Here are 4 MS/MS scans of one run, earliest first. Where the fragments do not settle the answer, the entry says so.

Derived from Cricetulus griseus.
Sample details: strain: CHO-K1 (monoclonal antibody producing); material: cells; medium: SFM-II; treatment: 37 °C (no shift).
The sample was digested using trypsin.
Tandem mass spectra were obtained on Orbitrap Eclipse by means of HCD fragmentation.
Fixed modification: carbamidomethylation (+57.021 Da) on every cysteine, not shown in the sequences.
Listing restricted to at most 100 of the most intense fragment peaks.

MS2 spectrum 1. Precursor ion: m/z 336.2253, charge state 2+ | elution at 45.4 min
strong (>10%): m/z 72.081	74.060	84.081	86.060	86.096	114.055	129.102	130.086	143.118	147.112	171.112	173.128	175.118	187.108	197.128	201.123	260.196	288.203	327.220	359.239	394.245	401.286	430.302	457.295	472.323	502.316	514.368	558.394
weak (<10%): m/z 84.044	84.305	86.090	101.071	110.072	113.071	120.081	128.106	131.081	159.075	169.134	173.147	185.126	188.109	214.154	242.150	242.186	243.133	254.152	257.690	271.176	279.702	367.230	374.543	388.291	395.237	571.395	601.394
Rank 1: unidentified

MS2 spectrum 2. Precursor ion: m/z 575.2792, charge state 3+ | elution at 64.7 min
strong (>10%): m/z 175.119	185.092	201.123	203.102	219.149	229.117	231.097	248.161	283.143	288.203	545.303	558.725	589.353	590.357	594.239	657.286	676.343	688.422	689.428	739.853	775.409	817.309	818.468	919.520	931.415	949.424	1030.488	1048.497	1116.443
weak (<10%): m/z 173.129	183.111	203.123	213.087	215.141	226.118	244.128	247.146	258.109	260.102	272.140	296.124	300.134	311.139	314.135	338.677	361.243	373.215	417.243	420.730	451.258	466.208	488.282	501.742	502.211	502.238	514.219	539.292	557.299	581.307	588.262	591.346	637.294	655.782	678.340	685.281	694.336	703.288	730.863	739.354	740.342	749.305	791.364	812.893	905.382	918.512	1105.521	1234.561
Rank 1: unidentified

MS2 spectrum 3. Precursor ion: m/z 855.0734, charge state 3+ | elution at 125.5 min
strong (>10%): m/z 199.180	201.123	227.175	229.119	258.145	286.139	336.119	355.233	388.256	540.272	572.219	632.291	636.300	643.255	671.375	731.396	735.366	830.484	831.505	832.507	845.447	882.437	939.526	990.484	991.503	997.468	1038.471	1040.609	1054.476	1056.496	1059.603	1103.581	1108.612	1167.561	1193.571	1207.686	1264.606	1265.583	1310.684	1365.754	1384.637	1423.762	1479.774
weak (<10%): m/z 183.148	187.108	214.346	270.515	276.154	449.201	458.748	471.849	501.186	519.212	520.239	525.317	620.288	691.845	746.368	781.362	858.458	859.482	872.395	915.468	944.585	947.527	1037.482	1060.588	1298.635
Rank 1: none found
Seems to contain ions of: ILQSSSEIGYDAMLGDFVNM[Oxidation]VEK, 3+, precursor 854.73. Ions: b_2 227.175, y_2 276.154, b_3 355.233, y_5 636.300, y_6 735.366, b_8 858.458, y_7 882.437, y_8 997.468, b_11 1193.571, b_12 1264.606

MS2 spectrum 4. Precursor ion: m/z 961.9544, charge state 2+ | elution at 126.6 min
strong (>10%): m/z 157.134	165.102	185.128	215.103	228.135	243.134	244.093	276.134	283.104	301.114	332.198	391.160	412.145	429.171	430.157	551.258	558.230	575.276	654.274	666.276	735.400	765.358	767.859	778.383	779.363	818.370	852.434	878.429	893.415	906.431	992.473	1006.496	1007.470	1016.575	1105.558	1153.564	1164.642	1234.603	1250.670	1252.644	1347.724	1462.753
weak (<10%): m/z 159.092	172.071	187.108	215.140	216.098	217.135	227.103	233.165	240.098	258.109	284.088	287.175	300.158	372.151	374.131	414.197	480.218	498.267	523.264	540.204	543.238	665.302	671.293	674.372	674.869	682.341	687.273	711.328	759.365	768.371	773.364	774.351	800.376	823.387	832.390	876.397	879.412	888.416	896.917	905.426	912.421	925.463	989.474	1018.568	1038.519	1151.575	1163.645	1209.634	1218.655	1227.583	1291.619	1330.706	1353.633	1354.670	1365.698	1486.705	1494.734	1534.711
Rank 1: not identified